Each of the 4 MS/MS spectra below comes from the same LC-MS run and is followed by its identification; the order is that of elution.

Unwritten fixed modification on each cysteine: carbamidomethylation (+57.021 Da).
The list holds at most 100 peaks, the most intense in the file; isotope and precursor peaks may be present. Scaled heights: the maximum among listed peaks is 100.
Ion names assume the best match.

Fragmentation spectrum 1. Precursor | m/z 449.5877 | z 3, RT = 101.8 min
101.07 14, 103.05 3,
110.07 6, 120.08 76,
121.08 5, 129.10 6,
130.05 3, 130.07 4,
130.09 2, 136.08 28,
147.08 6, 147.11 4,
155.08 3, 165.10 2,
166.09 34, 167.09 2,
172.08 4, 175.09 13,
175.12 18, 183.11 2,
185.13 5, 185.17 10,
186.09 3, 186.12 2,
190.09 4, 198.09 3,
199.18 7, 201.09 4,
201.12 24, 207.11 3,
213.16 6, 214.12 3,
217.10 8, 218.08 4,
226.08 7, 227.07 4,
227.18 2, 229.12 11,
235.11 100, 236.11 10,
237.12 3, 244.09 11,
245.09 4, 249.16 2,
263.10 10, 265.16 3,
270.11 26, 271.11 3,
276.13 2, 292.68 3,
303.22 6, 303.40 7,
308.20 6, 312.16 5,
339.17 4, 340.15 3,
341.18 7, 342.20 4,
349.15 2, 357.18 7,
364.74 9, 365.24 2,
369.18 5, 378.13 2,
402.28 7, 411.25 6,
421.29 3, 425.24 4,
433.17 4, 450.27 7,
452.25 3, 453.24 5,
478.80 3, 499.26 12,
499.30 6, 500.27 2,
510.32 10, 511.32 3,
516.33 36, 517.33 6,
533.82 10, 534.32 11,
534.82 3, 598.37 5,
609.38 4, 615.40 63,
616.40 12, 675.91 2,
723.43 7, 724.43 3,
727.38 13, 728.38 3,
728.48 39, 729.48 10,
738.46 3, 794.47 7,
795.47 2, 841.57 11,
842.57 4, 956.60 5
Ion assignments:
a(2): 235.11
immonium F: 120.08
y(5): 615.40
y(6): 728.48
y(4): 516.33
internal DI-CO: 201.12
y(1): 175.12
immonium Q: 101.07
y(5) isotope: 616.40
internal DI: 229.12
y(7): 841.57
internal QD: 244.09
y(9)-NH3++: 534.32
y(9)-H2O++: 533.82
b(2): 263.10
a(2) isotope: 236.11
internal IV-CO: 185.17
y(6) isotope: 729.48
y(6)++: 364.74
y(3): 402.28
internal II-CO: 199.18
internal QDI: 357.18
internal IV: 213.16
y(5)++: 308.20
y(2): 303.22
y(4) isotope: 517.33
y(4)-NH3: 499.30
y(8): 956.60
immonium F isotope: 121.08
y(5)-NH3: 598.37
b(2)-H2O: 245.09
y(7) isotope: 842.57
internal DII: 342.20
y(9)-NH3++ isotope: 534.82
internal VN: 214.12
y(8)++: 478.80
y(7)++: 421.29
internal VN-CO: 186.12
y(6)++ isotope: 365.24
internal II: 227.18
internal FQ: 276.13
Plausible peptides: {"DFQDIIVNVKR": "almost certain, 99%"}
Mass error: +4.4 ppm
Explained intensity: 63%
Bonds covered: 9 of 10
Cleavage: one end was not made by the enzyme
Residues whose order the peaks leave open: D1-F2

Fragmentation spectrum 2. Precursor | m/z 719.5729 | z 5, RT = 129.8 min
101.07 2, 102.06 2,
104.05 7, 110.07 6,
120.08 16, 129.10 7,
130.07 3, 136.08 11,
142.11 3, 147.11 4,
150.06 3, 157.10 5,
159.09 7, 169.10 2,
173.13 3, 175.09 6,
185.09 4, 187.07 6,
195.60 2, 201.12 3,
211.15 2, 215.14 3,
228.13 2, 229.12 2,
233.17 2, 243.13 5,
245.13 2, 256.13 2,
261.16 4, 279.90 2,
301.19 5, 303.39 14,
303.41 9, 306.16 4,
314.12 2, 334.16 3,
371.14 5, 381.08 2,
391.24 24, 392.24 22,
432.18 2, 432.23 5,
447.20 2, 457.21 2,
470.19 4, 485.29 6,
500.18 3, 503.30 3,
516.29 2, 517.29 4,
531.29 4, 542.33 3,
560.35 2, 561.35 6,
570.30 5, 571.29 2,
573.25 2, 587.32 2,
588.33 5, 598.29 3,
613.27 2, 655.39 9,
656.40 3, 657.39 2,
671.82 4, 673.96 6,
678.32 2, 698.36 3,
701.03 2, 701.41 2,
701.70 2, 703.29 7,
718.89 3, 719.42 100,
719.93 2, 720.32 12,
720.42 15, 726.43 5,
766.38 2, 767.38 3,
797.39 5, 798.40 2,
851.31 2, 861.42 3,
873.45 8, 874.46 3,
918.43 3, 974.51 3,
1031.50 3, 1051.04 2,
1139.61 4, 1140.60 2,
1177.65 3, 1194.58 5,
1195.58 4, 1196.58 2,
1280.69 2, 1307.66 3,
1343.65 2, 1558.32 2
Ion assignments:
immonium F: 120.08
immonium Y: 136.08
y(6): 655.39
immonium W: 159.09
immonium H: 110.07
y(4): 485.29
y(7): 726.43
b(9): 1194.58
y(10): 1139.61
b(9) isotope: 1195.58
a(2): 306.16
b(8): 1031.50
b(7): 918.43
y(9)-H2O: 974.51
b(2): 334.16
b(10): 1307.66
y(6) isotope: 656.40
y(19)+++: 701.03
y(19)++: 1051.04
b(9) 2nd isotope: 1196.58
immonium E: 102.06
immonium Q: 101.07
Plausible peptides: {"FWQGNREIYIPSPSWGNHVAIFEHAGLPVNR with an M+2 precursor": "highly likely, 90%"}
Explained intensity: 20%
Bonds covered: 10 of 30
Residues whose order the peaks leave open: F1-W2, Q3-E7, P11-S12, P13-I21, F22-H24, G26-L27, P28-R31

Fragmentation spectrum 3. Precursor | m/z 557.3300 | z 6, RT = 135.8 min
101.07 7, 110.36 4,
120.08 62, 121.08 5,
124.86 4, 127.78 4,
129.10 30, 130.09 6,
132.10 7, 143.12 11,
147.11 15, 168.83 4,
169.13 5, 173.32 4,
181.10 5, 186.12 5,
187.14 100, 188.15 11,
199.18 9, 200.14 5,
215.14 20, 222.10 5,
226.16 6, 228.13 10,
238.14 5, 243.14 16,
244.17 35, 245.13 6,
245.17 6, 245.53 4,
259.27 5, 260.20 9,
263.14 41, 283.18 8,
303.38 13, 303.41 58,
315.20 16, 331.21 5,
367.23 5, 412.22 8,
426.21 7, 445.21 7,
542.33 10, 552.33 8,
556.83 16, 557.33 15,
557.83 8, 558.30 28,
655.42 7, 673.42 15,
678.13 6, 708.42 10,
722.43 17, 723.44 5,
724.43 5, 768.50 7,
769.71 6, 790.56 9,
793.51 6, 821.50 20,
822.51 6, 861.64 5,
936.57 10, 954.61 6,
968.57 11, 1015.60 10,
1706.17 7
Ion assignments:
a(2): 187.14
immonium F: 120.08
y(2): 244.17
y(1)-H2O: 129.10
b(2): 215.14
y(3): 315.20
y(1): 147.11
a(2) isotope: 188.15
y(5): 542.33
internal IN: 228.13
b(9): 936.57
internal PGK: 283.18
internal PGKE: 412.22
y(7): 768.50
y(6): 655.42
y(9): 954.61
y(1)-NH3: 130.09
y(2) isotope: 245.17
y(2)-H2O: 226.16
internal FP: 245.13
b(14)-NH3++: 724.43
internal IN-CO: 200.14
immonium F isotope: 121.08
internal GK: 186.12
Plausible peptides: {"TLINRPALGVFPGKEWPEKLHSVLLNIAPK with an M+1 precursor": "highly likely, 90%"}
Explained intensity: 47%
Bonds covered: 9 of 29
Residues whose order the peaks leave open: T1-L2, I3-G9, V10-H21, S22-V23, N26-I27

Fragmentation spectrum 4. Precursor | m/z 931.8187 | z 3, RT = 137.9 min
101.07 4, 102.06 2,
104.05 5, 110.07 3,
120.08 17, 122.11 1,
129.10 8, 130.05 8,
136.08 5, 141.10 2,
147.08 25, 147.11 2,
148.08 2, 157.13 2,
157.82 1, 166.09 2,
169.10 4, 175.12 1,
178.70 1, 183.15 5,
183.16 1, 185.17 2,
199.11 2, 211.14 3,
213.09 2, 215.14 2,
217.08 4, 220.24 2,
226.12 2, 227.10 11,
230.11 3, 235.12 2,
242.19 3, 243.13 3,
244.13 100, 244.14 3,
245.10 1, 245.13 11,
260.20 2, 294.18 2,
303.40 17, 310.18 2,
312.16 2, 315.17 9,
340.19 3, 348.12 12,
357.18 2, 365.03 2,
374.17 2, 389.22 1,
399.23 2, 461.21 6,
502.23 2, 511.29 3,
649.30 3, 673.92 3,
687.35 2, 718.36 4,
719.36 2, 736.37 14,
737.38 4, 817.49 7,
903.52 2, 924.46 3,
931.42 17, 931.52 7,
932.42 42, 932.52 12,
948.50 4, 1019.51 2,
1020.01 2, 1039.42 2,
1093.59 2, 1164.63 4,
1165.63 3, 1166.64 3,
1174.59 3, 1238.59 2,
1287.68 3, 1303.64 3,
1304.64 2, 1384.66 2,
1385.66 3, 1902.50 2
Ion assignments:
y(2): 244.13
y(1): 147.08
immonium F: 120.08
b(6): 736.37
b(3): 348.12
y(2)-NH3: 227.10
internal ML: 245.13
y(3): 315.17
y(1)-NH3: 130.05
b(4): 461.21
immonium M: 104.05
internal PI-CO: 183.15
immonium Q: 101.07
b(6)-H2O: 718.36
b(2): 217.08
b(6) isotope: 737.38
internal AP: 169.10
internal PI: 211.14
b(11) isotope: 1385.66
internal PEFQF: 649.30
internal PITQA: 511.29
internal LK: 242.19
internal TQ: 230.11
internal AP-CO: 141.10
b(17)++: 1019.51
y(1) isotope: 148.08
internal PD: 213.09
internal PDV: 312.16
b(17)++ isotope: 1020.01
internal PEFQ: 502.23
internal IT: 215.14
internal FPE: 374.17
b(11): 1384.66
b(6)-H2O isotope: 719.36
y(2)-H2O: 226.12
immonium E: 102.06
Plausible peptides: {"TDMLKFPEFQFPDVKVDPITQAPQ with an M+2 precursor": "highly likely, 85%"}
Explained intensity: 59%
Bonds covered: 9 of 23
Residues whose order the peaks leave open: T1-D2, K5-F6, P7-F11, P12-D17, P18-Q21

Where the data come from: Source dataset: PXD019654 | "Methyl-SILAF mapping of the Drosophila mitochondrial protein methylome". Material from Drosophila melanogaster was analysed. Cleavage enzyme: trypsin. The technique used to fragment the peptides was HCD.